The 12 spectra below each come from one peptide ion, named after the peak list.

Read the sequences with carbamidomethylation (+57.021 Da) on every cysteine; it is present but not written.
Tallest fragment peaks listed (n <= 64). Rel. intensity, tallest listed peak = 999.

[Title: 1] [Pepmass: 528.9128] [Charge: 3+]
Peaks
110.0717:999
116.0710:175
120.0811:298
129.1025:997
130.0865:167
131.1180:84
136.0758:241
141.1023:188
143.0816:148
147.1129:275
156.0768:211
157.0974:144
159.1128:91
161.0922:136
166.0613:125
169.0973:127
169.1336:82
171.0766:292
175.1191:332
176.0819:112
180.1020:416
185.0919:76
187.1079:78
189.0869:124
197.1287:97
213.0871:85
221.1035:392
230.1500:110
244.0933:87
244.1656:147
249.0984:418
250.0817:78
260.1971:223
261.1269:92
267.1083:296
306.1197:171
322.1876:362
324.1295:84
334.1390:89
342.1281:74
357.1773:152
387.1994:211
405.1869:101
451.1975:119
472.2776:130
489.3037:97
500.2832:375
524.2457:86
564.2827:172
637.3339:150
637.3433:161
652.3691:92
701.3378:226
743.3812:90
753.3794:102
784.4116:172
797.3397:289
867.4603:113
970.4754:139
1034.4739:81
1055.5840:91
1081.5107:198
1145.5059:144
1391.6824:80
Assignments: y1 175.12 | y3 451.20 | y4 564.28 | y5 701.34 | y8 1034.47 | b2 267.11 | b3 324.13 | y3-CH4SO 387.20 | y4-CH4SO 500.28 | y5-CH4SO 637.34 | y6-CH4SO 784.41 | y8-CH4SO 970.48 | y9-NH3 1145.51 | y12-CH4SO 1391.68 | b2-H2O 249.10 | b3-H2O 306.12 | b4-H2O 405.19 | int GEF 334.14 | imm. H 110.07 | imm. F 120.08
Top hit: EHGVQGEFHIM[Oxidation]ER (confidence 99%)
Modified residues: oxidation on M11
Cleavages seen: 7 of 12

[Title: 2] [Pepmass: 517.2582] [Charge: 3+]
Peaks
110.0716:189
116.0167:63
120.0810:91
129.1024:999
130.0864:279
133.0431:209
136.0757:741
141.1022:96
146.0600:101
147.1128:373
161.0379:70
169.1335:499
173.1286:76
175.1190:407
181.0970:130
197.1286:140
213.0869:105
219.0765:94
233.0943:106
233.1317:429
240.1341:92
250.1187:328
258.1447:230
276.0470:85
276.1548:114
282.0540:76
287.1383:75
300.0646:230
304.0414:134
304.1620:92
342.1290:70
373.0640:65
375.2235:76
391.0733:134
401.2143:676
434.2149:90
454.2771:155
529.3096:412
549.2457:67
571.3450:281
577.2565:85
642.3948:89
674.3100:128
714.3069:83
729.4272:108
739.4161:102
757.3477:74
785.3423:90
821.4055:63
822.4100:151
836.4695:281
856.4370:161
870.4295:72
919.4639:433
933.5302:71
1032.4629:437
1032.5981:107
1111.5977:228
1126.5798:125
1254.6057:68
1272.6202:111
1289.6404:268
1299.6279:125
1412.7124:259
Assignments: y1 147.11 | y4 549.25 | y7 856.44 | y9 1126.58 | y10 1289.64 | y1-H2O 129.10 | y1-NH3 130.09 | y2-NH3 258.14 | y10-NH3 1272.62 | b2-CH4SO 197.13 | b7-H2O 870.43 | a2 233.13 | int YNR 434.21 | imm. C(cam) 133.04 | imm. Y 136.08
Top hit: M[Oxidation]IYNRPPLNCQK (confidence 90%)
Modified residues: oxidation on M1
Cleavages seen: 5 of 11

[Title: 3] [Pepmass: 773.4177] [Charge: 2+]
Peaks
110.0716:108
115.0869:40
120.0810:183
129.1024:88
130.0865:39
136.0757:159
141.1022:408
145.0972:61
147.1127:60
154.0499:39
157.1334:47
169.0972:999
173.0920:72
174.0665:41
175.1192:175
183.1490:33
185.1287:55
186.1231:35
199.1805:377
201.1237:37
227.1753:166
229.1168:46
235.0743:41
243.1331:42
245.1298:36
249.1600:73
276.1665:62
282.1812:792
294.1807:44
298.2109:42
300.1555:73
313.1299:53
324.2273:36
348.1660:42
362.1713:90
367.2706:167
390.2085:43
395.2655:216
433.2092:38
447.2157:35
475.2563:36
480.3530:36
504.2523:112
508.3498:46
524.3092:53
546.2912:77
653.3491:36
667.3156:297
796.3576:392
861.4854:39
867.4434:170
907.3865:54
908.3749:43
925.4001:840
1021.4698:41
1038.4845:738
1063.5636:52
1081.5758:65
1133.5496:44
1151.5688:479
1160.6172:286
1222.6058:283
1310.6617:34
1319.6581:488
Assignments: y1 175.12 | y2 276.17 | y3 390.21 | y4 504.25 | y5 667.32 | y6 796.36 | y7 925.40 | y8 1038.48 | y9 1151.57 | y10 1222.61 | y11 1319.66 | b2 227.18 | b3 324.23 | b4 395.27 | b5 508.35 | y7-H2O 907.39 | y7-NH3 908.37 | y9-H2O 1133.55 | a2 199.18 | a4 367.27 | a5 480.35 | int PA-CO 141.10 | int AL-CO 157.13 | int PA 169.10 | int AL 185.13 | int LE 243.13 | int LPA 282.18 | int ALL 298.21 | int PALLE 524.31 | int PALLEE 653.35 | imm. Y 136.08
Top hit: LLPALLEEYNNTR (confidence 99%)
Modified residues: none
Cleavages seen: 11 of 12

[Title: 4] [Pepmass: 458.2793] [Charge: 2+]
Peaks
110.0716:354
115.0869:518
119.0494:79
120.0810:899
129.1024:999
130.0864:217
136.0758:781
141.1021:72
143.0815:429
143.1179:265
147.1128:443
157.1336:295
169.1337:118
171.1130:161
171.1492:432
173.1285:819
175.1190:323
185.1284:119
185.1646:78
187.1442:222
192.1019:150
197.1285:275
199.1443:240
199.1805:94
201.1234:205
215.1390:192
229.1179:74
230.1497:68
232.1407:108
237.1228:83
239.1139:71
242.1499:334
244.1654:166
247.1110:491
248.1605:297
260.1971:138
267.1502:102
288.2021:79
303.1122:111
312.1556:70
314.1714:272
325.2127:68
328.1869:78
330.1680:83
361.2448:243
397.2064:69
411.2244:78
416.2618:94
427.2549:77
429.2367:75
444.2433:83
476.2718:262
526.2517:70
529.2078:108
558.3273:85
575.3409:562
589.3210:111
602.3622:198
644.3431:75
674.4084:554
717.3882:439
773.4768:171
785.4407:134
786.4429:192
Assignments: y1 147.11 | y2 248.16 | y3 361.24 | y4 476.27 | y5 575.34 | y6 674.41 | y7 773.48 | b2 143.08 | b3 242.15 | y1-H2O 129.10 | y1-NH3 130.09 | y2-H2O 230.15 | a2 115.09 | int DLT-H2O 312.16 | int VVD 314.17 | int VDL 328.19 | int DLT 330.17 | int VVDL 427.25 | int VDLT 429.24
Top hit: AAVVVDLTK (confidence 99%)
Modified residues: none
Cleavages seen: 7 of 8
Protein's organism: Spodoptera frugiperda

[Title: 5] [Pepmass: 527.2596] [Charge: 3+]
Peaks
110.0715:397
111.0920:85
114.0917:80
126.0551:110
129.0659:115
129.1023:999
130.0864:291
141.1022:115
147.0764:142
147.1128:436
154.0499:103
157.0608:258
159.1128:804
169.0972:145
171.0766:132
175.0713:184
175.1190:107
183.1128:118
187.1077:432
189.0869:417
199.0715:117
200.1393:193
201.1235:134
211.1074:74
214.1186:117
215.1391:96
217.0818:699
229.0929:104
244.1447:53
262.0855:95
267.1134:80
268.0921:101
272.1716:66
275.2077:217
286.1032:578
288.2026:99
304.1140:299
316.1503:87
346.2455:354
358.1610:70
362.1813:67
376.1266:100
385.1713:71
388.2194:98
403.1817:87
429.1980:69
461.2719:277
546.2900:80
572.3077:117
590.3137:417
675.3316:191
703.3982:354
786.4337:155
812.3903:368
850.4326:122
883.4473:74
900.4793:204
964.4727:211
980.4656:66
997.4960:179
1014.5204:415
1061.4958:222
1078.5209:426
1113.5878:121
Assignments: y1 147.11 | y2 275.21 | y3 346.25 | y4 461.27 | y5 590.31 | y6 703.40 | y7 850.43 | y8 964.47 | y9 1078.52 | b2 187.11 | b4 403.18 | y1-H2O 129.10 | y1-NH3 130.09 | y5-H2O 572.31 | y7-CH4SO 786.43 | y8-CH4SO 900.48 | y9-CH4SO 1014.52 | y9-NH3 1061.50 | y10-CH4SO 1113.59 | b2-H2O 169.10 | b4-H2O 385.17 | a2 159.11 | int SSE-H2O 286.10 | int SSE 304.11 | int SEV 316.15 | int IED 358.16 | int NNM[Oxidation] 376.13 | int IEDA 429.20
Top hit: VSSEVNNM[Oxidation]IEDAKK (confidence 99%)
Modified residues: oxidation on M8
Cleavages seen: 11 of 13

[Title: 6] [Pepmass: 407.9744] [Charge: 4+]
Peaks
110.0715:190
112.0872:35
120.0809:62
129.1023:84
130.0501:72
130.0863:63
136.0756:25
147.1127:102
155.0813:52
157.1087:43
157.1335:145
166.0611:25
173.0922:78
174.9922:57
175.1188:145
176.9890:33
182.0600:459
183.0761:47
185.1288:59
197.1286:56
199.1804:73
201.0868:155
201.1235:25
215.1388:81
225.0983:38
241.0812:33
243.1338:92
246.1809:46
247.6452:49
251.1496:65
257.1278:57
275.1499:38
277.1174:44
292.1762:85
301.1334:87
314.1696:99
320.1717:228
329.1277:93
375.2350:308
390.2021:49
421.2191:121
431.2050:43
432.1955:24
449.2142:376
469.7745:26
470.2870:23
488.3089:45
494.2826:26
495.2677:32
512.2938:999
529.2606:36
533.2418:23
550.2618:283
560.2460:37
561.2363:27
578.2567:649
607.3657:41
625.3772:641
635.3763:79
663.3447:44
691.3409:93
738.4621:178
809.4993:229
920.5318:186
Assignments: y1 175.12 | y3 375.24 | y4 512.29 | y5 625.38 | y6 738.46 | y7 809.50 | y8^2 469.77 | b2 320.17 | b3 449.21 | b4 578.26 | b5 691.34 | y1-H2O 157.11 | y4-H2O 494.28 | y4-NH3 495.27 | y4-H2O^2 247.65 | y5-H2O 607.37 | y8-H2O 920.53 | b3-H2O 431.21 | b4-H2O 560.25 | a2 292.18 | a3 421.22 | a4 550.26 | a5 663.34 | int AI-CO 157.13 | int EA-CO 173.09 | int EA-H2O 183.08 | int AI 185.13 | int EA 201.09 | int SL 201.12 | int EL-CO 215.14 | int HS 225.10 | int EL 243.13 | int IH 251.15 | int LEA 314.17 | imm. H 110.07 | imm. R-NH3 112.09 | imm. Y 136.08
Top hit: RYEELEAIIHSLR (confidence 99%)
Modified residues: none
Cleavages seen: 10 of 12

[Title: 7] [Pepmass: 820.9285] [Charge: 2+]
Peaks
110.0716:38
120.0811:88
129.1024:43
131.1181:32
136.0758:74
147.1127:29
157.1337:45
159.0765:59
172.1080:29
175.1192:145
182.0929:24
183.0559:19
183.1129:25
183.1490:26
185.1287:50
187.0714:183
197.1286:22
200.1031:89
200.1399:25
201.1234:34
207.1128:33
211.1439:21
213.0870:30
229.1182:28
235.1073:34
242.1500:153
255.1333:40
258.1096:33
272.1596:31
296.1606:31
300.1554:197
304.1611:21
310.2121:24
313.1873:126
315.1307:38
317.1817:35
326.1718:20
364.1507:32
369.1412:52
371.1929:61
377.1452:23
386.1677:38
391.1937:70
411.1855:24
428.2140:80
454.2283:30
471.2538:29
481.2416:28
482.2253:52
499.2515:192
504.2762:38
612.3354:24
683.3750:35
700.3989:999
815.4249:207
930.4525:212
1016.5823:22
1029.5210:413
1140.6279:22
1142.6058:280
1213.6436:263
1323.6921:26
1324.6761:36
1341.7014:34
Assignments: y1 175.12 | y2 304.16 | y3 391.19 | y4 504.28 | y6 700.40 | y7 815.42 | y8 930.45 | y9 1029.52 | y10 1142.61 | y11 1213.64 | y12 1341.70 | b2 187.07 | b3 300.16 | b4 428.21 | b5 499.25 | b6 612.34 | y6-NH3 683.38 | y12-H2O 1323.69 | y12-NH3 1324.68 | b4-NH3 411.19 | b5-H2O 481.24 | b5-NH3 482.23 | a2 159.08 | a3 272.16 | a5 471.25 | int AL-CO 157.13 | int QA-CO 172.11 | int LS-H2O 183.11 | int AL 185.13 | int PV 197.13 | int QA 200.10 | int LS 201.12 | int DP 213.09 | int LQ 242.15 | int PVL 310.21 | int ALQ 313.19
Top hit: DALQAIVDDPVLSER (confidence 99%)
Modified residues: none
Cleavages seen: 12 of 14

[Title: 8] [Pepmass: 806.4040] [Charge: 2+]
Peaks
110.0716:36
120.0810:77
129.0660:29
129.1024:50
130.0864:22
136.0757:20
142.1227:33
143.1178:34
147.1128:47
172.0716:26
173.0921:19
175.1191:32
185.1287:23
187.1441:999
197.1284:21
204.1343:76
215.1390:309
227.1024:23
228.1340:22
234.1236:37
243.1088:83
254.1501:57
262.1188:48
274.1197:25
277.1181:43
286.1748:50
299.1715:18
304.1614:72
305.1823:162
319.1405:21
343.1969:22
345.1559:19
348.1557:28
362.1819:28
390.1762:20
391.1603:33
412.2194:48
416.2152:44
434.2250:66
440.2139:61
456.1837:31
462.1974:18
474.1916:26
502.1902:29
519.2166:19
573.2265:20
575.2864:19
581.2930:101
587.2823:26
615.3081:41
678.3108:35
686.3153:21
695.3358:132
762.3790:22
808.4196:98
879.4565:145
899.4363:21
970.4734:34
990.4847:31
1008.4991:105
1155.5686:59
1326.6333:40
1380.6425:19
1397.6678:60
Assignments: y1 147.11 | y2 204.13 | y3 305.18 | y4 434.23 | y5 581.29 | y6 695.34 | y7 808.42 | y8 879.46 | y9 1008.50 | y10 1155.57 | y12 1326.63 | y13 1397.67 | b2 215.14 | b3 286.17 | b4 343.20 | y1-H2O 129.10 | y1-NH3 130.09 | y4-H2O 416.22 | y6-NH3 678.31 | y9-H2O 990.48 | y13-NH3 1380.64 | b2-H2O 197.13 | b5-NH3 440.21 | b6-NH3 587.28 | a2 187.14 | int AG 129.07 | int GN 172.07 | int IA 185.13 | int LN 228.13 | int NF-CO 234.12 | int AGN 243.11 | int NF 262.12 | int FE 277.12 | int ALN 299.17 | int GNF 319.14 | int FEA 348.16 | int AGNF 390.18 | int NFE 391.16 | int NFEA 462.20 | imm. F 120.08
Top hit: TIAGNFEALNFETGK (confidence 99%)
Modified residues: none
Cleavages seen: 13 of 14

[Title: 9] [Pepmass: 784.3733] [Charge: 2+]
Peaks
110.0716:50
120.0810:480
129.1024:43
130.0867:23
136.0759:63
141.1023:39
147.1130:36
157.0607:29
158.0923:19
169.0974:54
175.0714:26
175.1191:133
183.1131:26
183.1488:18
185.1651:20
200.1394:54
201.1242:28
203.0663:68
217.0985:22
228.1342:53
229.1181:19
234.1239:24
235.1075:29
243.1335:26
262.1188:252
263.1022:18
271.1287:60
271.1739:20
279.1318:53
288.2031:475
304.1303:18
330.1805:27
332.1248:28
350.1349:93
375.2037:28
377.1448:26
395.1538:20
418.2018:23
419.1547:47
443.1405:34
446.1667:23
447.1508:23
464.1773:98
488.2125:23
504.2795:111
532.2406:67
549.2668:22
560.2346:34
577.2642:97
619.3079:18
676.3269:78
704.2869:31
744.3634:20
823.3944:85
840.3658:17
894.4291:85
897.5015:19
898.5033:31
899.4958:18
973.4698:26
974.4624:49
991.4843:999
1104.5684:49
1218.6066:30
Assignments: y1 175.12 | y2 288.20 | y4 504.28 | y5 619.31 | y6 676.33 | y7 823.39 | y8 894.43 | y9 991.48 | y10 1104.57 | y11 1218.61 | b2 203.07 | b3 350.13 | b4 464.18 | b5 577.26 | y1-NH3 158.09 | y2-NH3 271.17 | y9-H2O 973.47 | y9-NH3 974.46 | b3-H2O 332.12 | b4-H2O 446.17 | b4-NH3 447.15 | b5-NH3 560.23 | a2 175.07 | a5 549.27 | int PA-CO 141.10 | int PA 169.10 | int NL-CO 200.14 | int DL-CO 201.12 | int NL 228.13 | int DL 229.12 | int FN-CO 234.12 | int DF-CO 235.11 | int FN 262.12 | int DF 263.10 | int FNL 375.20 | int DFN 377.14 | int PAFGD 488.21 | imm. F 120.08
Top hit: SDFNLPAFGDTDLR (confidence 99%)
Modified residues: none
Cleavages seen: 11 of 13

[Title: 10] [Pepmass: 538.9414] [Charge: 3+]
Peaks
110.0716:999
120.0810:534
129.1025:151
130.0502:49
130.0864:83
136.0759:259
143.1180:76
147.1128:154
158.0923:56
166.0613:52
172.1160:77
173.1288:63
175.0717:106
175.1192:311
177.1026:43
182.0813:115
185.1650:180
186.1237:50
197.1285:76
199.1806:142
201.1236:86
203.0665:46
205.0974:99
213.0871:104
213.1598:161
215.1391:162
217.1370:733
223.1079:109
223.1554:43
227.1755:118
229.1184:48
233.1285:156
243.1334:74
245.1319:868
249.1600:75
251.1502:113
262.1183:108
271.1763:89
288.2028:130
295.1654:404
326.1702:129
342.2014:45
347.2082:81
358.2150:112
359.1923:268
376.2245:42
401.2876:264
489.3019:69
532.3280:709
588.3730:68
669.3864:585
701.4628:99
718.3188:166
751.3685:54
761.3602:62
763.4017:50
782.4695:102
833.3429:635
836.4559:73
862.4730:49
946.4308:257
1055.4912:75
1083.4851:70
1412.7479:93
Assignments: y1 175.12 | y2 288.20 | y3 401.29 | y4 532.33 | y5 669.39 | y6 782.47 | y11 1412.75 | b2 203.07 | b6 718.32 | b7 833.34 | b8 946.43 | b9 1083.49 | y1-NH3 158.09 | y2-NH3 271.18 | a2 175.07 | a9 1055.49 | int II-CO 199.18 | int DL-CO 201.12 | int MI-CO 217.14 | int LH-CO 223.16 | int II 227.18 | int DL 229.12 | int MI 245.13 | int LH 251.15 | int MII 358.22 | imm. H 110.07
Top hit: DSMIRDDLHMIIR (confidence 99%)
Modified residues: none
Cleavages seen: 8 of 12

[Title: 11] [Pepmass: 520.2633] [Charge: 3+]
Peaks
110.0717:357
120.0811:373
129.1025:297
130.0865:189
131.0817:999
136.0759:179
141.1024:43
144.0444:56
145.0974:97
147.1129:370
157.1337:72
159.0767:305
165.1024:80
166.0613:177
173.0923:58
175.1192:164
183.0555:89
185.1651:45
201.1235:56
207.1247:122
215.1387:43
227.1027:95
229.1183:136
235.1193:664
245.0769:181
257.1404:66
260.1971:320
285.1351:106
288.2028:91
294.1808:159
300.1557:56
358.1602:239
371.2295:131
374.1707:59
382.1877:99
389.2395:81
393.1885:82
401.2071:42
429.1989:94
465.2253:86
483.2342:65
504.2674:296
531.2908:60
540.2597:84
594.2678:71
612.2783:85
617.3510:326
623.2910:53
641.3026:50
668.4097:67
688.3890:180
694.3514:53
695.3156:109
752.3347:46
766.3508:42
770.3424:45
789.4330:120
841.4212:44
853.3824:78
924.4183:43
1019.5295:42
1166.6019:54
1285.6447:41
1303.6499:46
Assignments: y1 147.11 | y2 260.20 | y3 389.24 | y4 504.27 | y5 617.35 | y6 688.39 | y7 789.43 | y9 1019.53 | y10 1166.60 | y11 1303.65 | b2 159.08 | b4 393.19 | b5 540.26 | b6 641.30 | b7 770.34 | y1-H2O 129.10 | y1-NH3 130.09 | y3-H2O 371.23 | y11-H2O 1285.64 | b6-H2O 623.29 | b7-H2O 752.33 | b8-H2O 853.38 | b9-H2O 924.42 | a2 131.08 | int TA-CO 145.10 | int TA 173.09 | int LD-CO 201.12 | int PH-CO 207.12 | int LD 229.12 | int PH 235.12 | int DE 245.08 | int HF-CO 257.14 | int HF 285.14 | int ALD 300.16 | int LDE 358.16 | int PHF 382.19 | int ALDE 429.20 | int PHFT 483.23 | int PHFTE 612.28 | imm. H 110.07 | imm. F 120.08
Top hit: SAPHFTETALDEIK (confidence 99%)
Modified residues: none
Cleavages seen: 12 of 13

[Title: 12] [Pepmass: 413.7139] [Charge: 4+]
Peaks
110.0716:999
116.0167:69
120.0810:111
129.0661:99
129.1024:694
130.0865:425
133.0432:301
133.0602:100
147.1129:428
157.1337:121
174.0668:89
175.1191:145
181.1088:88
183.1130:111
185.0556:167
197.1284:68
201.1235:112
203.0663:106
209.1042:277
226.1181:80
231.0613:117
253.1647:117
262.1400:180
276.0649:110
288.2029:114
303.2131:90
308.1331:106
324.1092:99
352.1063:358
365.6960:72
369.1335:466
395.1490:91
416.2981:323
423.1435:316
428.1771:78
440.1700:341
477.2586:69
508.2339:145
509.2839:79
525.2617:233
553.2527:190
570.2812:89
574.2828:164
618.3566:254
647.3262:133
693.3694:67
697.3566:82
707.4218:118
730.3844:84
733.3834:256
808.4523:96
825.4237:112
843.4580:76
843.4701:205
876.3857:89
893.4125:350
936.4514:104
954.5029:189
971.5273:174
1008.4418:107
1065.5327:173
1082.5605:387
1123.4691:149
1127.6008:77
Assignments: y1 147.11 | y2 262.14 | y5 574.28 | y6 730.38 | y6^2 365.70 | y7 843.47 | y8 971.53 | b3 369.13 | b4 440.17 | b5 553.25 | y1-H2O 129.10 | y1-NH3 130.09 | y8-NH3 954.50 | y8-H2O^2 477.26 | y9-NH3 1082.56 | a1 133.04 | a5 525.26 | int PSQD 428.18 | imm. H 110.07
Top hit: CAHALQQIRPSQDK (confidence 99%)
Modified residues: only the fixed ones
Cleavages seen: 9 of 13

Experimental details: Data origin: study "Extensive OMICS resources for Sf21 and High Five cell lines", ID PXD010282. Organisms in this study: Spodoptera frugiperda and Trichoplusia ni. Proteolysis was carried out with trypsin. Where isotope peaks gave a fragment's charge, it was converted to its singly charged m/z.